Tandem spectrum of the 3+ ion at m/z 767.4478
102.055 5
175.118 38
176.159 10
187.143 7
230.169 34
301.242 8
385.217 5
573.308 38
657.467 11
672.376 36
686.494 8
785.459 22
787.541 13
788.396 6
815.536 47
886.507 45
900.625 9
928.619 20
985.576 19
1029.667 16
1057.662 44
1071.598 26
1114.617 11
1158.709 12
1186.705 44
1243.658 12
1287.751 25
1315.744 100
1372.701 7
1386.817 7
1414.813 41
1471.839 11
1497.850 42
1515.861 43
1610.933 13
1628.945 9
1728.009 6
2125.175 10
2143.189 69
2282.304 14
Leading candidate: (tmt)-VK(tmt)ELEEEVTLVGNNLR (confidence 99%)
Mods: a TMT 6/10/11-plex tag on the N-terminus and a TMT 6/10/11-plex tag on K2
Elemental formula: C95[13C]8H176N24[15N]2O32
Error: +2.7 ppm
Intensity explained: 83%
Bond coverage: 11 of 15
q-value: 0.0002
Neutral mass: 2299.322 Da
Residues the ladder does not order: V1-K2, G12-L15
Fragment ions:
102.055 Imm-E
175.118 y1
230.169 whole tag
301.242 a1
385.217 y3-NH3
573.308 y5
672.376 y6
686.494 b2
785.459 y7
787.541 a3
815.536 b3
886.507 y8
900.625 a4
928.619 b4
985.576 y9
1029.667 a5
1057.662 b5
1114.617 y10
1158.709 a6
1186.705 b6
1243.658 y11
1287.751 a7
1315.744 b7
1372.701 y12
1386.817 a8
1414.813 b8
1497.850 b9-H2O
1515.861 b9
1610.933 b10-H2O
1628.945 b10
1728.009 b11

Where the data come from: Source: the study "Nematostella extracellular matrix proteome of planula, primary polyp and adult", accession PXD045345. The sample under study is from Nematostella vectensis. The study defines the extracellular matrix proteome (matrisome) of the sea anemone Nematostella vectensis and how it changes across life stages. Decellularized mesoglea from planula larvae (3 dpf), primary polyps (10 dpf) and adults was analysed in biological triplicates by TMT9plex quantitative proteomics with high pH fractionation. Sample details: material: decellularized mesoglea (extracellular matrix). The proteins were cleaved with trypsin. The spectra were recorded on Q Exactive.